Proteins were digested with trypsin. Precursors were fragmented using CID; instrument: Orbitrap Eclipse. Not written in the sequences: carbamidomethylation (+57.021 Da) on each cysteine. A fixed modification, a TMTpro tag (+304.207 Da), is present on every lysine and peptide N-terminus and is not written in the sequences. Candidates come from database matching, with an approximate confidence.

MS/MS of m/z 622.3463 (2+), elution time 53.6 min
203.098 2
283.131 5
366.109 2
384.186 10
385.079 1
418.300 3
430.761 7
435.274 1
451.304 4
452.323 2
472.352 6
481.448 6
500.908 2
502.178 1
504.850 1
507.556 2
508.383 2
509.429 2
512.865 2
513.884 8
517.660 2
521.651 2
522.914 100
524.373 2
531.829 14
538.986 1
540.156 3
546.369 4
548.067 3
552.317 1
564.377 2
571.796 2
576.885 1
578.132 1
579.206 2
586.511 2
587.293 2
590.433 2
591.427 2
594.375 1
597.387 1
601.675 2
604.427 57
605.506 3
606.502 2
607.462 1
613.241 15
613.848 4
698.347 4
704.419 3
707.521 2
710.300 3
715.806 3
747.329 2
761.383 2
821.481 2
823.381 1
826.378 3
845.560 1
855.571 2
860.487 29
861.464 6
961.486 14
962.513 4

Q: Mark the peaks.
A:
m/z 283.131: y2
m/z 384.186: y3
m/z 698.347: y7
m/z 826.378: y8
m/z 418.300: b1
m/z 546.369: b2
m/z 704.419: b4
m/z 860.487: b6
m/z 613.848: p-NH3^2

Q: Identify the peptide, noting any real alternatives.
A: {"LQGTGVTTY": "very high, 99%"}